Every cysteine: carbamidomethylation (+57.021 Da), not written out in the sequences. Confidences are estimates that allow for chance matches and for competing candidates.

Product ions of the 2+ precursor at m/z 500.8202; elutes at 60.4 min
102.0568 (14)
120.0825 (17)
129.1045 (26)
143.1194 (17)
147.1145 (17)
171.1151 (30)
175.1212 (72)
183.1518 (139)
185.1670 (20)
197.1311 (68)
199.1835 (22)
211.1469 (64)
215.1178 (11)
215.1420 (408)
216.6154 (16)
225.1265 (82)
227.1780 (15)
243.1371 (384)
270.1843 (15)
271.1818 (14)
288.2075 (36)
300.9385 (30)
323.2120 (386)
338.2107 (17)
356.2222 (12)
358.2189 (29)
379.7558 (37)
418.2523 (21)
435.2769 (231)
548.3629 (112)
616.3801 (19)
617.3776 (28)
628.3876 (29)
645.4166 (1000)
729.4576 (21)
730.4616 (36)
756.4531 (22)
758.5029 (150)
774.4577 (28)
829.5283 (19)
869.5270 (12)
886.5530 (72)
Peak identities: a1 = 102.0568 | imm. F = 120.0825 | y1 = 175.1212 | int. LP-CO = 183.1518 | int. LL-CO = 199.1835 | int. LP = 211.1469 | a2 = 215.1420 | b2-H2O = 225.1265 | int. LL = 227.1780 | b2 = 243.1371 | y2-NH3 = 271.1818 | y2 = 288.2075 | y5++ = 323.2120 | b3-H2O = 338.2107 | b3 = 356.2222 | int. PIF = 358.2189 | y6++ = 379.7558 | y3-NH3 = 418.2523 | y3 = 435.2769 | y4 = 548.3629 | y5-NH3 = 628.3876 | y5 = 645.4166 | y6 = 758.5029
ID: ELLPIFIR
P(correct): 99%
Could also be: none in contention
Modified residues: none
Chemical formula: C49H81N11O11
Calculated mass: 999.6117 Da
Mass error: +14.1 ppm
Share of listed intensity explained: 87%
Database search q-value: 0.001
Measured neutral mass: 999.626 Da
Order taken from the database: E1-L2

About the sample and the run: Experimental condition: material: bacterial cells; medium: meat simulation medium; time: exponential growth phase. Enzymatic digestion was performed using trypsin. Spectra from Q Exactive HF-X, fragmentation method HCD.